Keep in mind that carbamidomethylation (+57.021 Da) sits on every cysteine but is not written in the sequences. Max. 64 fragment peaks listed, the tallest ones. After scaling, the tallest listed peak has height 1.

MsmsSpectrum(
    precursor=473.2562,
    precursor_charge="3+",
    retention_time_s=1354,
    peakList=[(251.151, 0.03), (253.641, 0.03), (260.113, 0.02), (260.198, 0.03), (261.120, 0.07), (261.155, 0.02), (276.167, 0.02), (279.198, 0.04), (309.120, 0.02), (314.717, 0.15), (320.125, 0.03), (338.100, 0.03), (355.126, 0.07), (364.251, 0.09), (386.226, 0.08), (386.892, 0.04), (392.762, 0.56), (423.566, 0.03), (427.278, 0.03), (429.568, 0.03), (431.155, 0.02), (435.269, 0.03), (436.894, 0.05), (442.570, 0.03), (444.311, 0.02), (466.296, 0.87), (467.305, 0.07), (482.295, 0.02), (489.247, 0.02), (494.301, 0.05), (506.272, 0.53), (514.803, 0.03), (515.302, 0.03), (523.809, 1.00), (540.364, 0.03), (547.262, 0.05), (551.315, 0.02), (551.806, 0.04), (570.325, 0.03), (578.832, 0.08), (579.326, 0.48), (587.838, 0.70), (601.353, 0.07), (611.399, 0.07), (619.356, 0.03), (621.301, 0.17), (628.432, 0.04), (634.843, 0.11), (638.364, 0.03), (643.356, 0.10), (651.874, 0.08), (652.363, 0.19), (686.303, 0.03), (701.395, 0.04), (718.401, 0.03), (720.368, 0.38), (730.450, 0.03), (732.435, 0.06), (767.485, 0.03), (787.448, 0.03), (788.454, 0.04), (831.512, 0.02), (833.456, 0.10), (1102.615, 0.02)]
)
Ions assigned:
y4^2	279.198
y5^2	314.717
DFG internal	320.125
b4-NH3	355.126
y6^2	364.251
y7^2	392.762
y3-NH3	427.278
y8^2	466.296
y9-H2O^2	514.803
y9-H2O^2 isotope	515.302
y9^2	523.809
y4-NH3	540.364
y10-H2O^2	578.832
y10-NH3^2	579.326
y10^2	587.838
y5-NH3	611.399
y5	628.432
y11-H2O^2	643.356
y11^2	652.363
y7-NH3	767.485
First choice: GGEQDFGVAIIRR (99%)
Formula: C61H100N20O19 | Mass error: -0.4 ppm | Source protein: Chaperonin GroEL 1 (groEL1, Q1D3Y5) | Position in protein: 432-444 | Species: Myxococcus xanthus | Specificity: one end was not made by the enzyme | Residues whose order the peaks leave open: I10-R13

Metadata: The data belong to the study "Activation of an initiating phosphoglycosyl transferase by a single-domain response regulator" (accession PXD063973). Organism: Myxococcus xanthus DK 1622. The sample: strain: DK1622 background; material: cells. The digestion used trypsin. Which instrument and fragmentation? Orbitrap Exploris 480 and HCD.